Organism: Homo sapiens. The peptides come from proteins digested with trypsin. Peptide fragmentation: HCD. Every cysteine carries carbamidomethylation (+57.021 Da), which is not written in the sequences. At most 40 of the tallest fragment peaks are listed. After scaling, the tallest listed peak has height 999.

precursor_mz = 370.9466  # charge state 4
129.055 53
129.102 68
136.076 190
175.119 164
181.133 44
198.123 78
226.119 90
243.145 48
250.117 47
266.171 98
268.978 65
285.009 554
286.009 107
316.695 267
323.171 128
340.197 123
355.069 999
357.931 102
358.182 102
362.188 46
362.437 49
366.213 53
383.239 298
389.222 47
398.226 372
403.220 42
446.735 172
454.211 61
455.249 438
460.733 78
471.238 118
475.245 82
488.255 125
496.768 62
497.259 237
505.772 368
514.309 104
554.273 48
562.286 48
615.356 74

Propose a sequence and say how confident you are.
KNPMTNYTTVRR 99%

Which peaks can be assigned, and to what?
136.076 is imm Y | 175.119 is y1 | 226.119 is b2-NH3 | 243.145 is b2 | 266.171 is y4^2 | 316.695 is y5^2 | 323.171 is b3-NH3 | 340.197 is b3 | 389.222 is y6-H2O^2 | 398.226 is y6^2 | 446.735 is y7-NH3^2 | 454.211 is b4-NH3 | 455.249 is y7^2 | 471.238 is b4 | 496.768 is y8-H2O^2 | 497.259 is y8-NH3^2 | 505.772 is y8^2 | 514.309 is y4-NH3 | 554.273 is b5-H2O | 562.286 is y9-H2O^2 | 615.356 is y5-NH3